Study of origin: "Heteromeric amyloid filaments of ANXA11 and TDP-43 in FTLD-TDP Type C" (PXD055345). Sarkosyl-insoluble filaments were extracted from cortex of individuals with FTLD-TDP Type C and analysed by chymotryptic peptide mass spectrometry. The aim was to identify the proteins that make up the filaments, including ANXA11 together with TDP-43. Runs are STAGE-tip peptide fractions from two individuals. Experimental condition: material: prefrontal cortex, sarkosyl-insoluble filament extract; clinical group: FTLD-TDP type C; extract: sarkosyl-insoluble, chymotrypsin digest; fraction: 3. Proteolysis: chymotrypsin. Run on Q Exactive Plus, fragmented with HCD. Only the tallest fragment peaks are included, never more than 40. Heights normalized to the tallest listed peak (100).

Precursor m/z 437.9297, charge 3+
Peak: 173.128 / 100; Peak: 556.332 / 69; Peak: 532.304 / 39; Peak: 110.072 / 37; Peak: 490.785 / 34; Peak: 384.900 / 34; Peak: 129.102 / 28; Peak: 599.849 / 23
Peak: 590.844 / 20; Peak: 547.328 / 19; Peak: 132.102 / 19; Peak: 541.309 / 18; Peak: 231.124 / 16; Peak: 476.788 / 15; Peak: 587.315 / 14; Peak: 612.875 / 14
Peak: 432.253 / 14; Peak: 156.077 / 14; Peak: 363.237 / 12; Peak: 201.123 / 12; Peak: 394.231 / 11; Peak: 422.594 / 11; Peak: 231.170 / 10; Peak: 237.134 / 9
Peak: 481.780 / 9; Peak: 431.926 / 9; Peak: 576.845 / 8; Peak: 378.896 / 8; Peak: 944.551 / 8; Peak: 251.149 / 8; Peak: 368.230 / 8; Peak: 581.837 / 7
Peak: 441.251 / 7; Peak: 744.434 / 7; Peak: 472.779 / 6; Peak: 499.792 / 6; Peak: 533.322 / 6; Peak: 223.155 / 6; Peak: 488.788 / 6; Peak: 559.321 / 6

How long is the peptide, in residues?
11 amino acid residues.

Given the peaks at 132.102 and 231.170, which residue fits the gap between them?
The gap comes to 99.068. The residue that fits is valine (V), residue mass 99.068.

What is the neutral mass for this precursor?
Mass (neutral) 1310.767 Da, computed as (m/z − 1.00728) × 3.

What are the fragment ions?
{"a(2)": 173.128, "y(9)(2+)": 556.332, "b(9)-H2O(2+)": 532.304, "H immonium": 110.072, "b(10)(2+)": 590.844, "y(9)-H2O(2+)": 547.328, "y(1)": 132.102, "b(9)(2+)": 541.309, "b(5)": 587.315, "y(10)(2+)": 612.875, "precursor-NH3(3+)": 432.253, "y(6)(2+)": 363.237, "b(2)": 201.123, "y(2)": 231.170, "internal HV": 237.134, "precursor-H2O(3+)": 431.926, "b(8)": 944.551, "y(3)": 368.230, "b(10)-H2O(2+)": 581.837, "b(8)(2+)": 472.779, "a(5)": 559.321}

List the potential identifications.
SLTRETKKHVL, high, 99%

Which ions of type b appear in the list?
b2, b5, b8, b9 and b10.

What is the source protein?
Thy-1 membrane glycoprotein (THY1, P04216), residues 53 to 63.